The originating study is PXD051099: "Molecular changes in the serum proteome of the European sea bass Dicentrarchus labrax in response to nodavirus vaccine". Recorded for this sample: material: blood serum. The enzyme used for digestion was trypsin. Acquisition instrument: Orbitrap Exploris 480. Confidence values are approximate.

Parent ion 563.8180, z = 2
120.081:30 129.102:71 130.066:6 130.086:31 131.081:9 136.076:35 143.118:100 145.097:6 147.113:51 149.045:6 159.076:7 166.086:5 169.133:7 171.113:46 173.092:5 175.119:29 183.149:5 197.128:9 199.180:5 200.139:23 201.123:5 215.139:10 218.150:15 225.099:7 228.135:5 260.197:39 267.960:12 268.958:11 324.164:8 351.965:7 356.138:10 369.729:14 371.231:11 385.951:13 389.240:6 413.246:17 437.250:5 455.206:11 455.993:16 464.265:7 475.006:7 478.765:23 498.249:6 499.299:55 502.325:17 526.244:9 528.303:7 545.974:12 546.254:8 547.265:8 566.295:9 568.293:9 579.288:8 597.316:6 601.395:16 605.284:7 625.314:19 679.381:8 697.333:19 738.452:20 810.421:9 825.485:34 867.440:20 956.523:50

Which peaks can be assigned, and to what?
| m/z | ion |
|---|---|
| 147.113 | y1 +K |
| 260.197 | y2 +L |
| 389.240 | y3 +E |
| 502.325 | y4 +I |
| 601.395 | y5 +V |
| 738.452 | y6 +H |
| 369.729 | y6++ |
| 825.485 | y7 +S |
| 413.246 | y7++ |
| 956.523 | y8 +M |
| 478.765 | y8++ |
| 528.303 | y9++ +V |
| 171.113 | b2 +AV |
| 526.244 | b5 +MSH |
| 625.314 | b6 +V |
| 867.440 | b8 +IE |
| 129.102 | y1-H2O |
| 130.086 | y1-NH3 |
| 371.231 | y3-H2O |
| 143.118 | a2 |
| 498.249 | a5 |
| 597.316 | a6 |
| 225.099 | internal SH |
| 356.138 | internal MSH |
| 437.250 | internal SHVI |
| 455.206 | internal VMSH |

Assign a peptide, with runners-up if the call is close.
AVMSHVIELK - 99%

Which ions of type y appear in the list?
y1, y2, y3, y4, y5, y6, y7, y8 and y9.

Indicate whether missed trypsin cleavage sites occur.
None present.

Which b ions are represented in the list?
b2, b5, b6 and b8.